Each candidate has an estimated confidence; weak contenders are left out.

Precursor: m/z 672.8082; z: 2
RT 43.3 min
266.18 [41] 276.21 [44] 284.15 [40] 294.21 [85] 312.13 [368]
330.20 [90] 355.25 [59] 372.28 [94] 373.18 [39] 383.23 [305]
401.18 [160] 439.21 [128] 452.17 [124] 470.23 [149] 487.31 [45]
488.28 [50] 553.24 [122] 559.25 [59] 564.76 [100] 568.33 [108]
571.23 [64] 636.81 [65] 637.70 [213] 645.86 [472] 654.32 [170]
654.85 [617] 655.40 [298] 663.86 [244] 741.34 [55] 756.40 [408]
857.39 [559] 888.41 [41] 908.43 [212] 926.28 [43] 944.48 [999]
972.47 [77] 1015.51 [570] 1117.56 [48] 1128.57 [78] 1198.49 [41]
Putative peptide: ESIASTTSEYEK
Confidence: 99%
Runners-up: -
Chemical formula: C56H89N13O25
Theoretical neutral mass: 1343.6093 Da
Error: -5.5 ppm
Backbone bonds with an ion: 9 of 11
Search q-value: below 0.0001
Protein: Uncharacterized protein (AB1Y20_020733, A0AB34JW33)
Protein's organism: Prymnesium parvum
Precursor neutral mass: 1343.602 Da
Fragment assignments:
  276.21 y2
  312.13 b3-H2O
  330.20 b3
  383.23 b4-H2O
  401.18 b4
  439.21 y3
  470.23 b5-H2O
  488.28 b5
  564.76 y10 2+
  568.33 y4
  571.23 b6-H2O
  655.40 y5
  663.86 prec-H2O 2+
  756.40 y6
  857.39 y7
  888.41 b9-H2O
  944.48 y8
  1015.51 y9
  1128.57 y10

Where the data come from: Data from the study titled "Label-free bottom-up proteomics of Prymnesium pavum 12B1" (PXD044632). The sample originates from Prymnesium parvum. Lyophilized cells lysed in urea/SDS buffer, sonicated, reduced (DTT), alkylated (IAA), trypsin digested; nanoLC C18 (150 mm) 183-min gradient, Orbitrap Fusion positive mode, data-dependent HCD with ion-trap MS2. The sample: strain: 12B1; material: lyophilized cell pellet; extract: tryptic peptides (urea/SDS lysate). enzyme=trypsin. MS/MS on Orbitrap Fusion, fragmentation by CID. Fragment m/z values are accurate only to about 0.5.